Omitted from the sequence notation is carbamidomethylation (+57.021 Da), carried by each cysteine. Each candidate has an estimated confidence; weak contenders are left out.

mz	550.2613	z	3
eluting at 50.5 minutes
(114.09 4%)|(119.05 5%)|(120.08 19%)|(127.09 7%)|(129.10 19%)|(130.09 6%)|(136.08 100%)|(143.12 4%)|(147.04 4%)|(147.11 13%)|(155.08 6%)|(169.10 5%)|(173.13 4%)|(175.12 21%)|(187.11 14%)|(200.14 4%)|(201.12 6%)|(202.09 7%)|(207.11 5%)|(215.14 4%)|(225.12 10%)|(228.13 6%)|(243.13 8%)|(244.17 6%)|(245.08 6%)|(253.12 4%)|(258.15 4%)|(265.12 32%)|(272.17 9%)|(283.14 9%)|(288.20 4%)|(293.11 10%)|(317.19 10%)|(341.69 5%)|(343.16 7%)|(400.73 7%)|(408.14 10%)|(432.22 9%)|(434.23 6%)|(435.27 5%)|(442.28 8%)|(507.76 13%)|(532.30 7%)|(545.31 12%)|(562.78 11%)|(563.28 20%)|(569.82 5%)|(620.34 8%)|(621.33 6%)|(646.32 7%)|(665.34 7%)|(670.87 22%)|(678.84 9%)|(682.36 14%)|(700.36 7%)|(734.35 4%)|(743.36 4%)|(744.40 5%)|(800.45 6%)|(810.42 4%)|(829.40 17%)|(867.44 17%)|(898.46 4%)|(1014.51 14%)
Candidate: YEDVQFGQHLDAAR (prob. 0.99)
PTMs: none
Backbone bonds with an ion: 11 of 13
Protein match: Ribosomal oxygenase 1 (Riox1, Q9JJF3)
Residues: 215-228
Species: Mus musculus
Measured neutral mass: 1647.762 Da
Stretches of unproven order: V4-Q5
Fragment matches:
(114.09 4%) = unassigned|(119.05 5%) = unassigned|(120.08 19%) = imm(F)|(127.09 7%) = unassigned|(129.10 19%) = unassigned|(130.09 6%) = unassigned|(136.08 100%) = imm(Y)|(143.12 4%) = unassigned|(147.04 4%) = unassigned|(147.11 13%) = unassigned|(155.08 6%) = unassigned|(169.10 5%) = unassigned|(173.13 4%) = unassigned|(175.12 21%) = y1|(187.11 14%) = unassigned|(200.14 4%) = VQ-CO internal|(201.12 6%) = unassigned|(202.09 7%) = unassigned|(207.11 5%) = unassigned|(215.14 4%) = unassigned|(225.12 10%) = unassigned|(228.13 6%) = VQ internal|(243.13 8%) = unassigned|(244.17 6%) = unassigned|(245.08 6%) = ED internal|(253.12 4%) = unassigned|(258.15 4%) = unassigned|(265.12 32%) = a2|(272.17 9%) = unassigned|(283.14 9%) = unassigned|(288.20 4%) = unassigned|(293.11 10%) = b2|(317.19 10%) = y3|(341.69 5%) = y6++|(343.16 7%) = DVQ internal|(400.73 7%) = unassigned|(408.14 10%) = b3|(432.22 9%) = y4|(434.23 6%) = y8++|(435.27 5%) = unassigned|(442.28 8%) = unassigned|(507.76 13%) = y9++|(532.30 7%) = unassigned|(545.31 12%) = y5|(562.78 11%) = y10-H2O++|(563.28 20%) = y10-NH3++|(569.82 5%) = unassigned|(620.34 8%) = unassigned|(621.33 6%) = y11++|(646.32 7%) = unassigned|(665.34 7%) = y6-NH3|(670.87 22%) = unassigned|(678.84 9%) = y12++|(682.36 14%) = y6|(700.36 7%) = unassigned|(734.35 4%) = y13-H2O++|(743.36 4%) = y13++|(744.40 5%) = unassigned|(800.45 6%) = unassigned|(810.42 4%) = y7|(829.40 17%) = unassigned|(867.44 17%) = y8|(898.46 4%) = unassigned|(1014.51 14%) = y9

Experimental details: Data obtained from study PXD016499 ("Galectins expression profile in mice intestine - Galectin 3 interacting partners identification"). The specimen is from Mus musculus. Proteolytic enzyme: trypsin. Acquired with HCD fragmentation.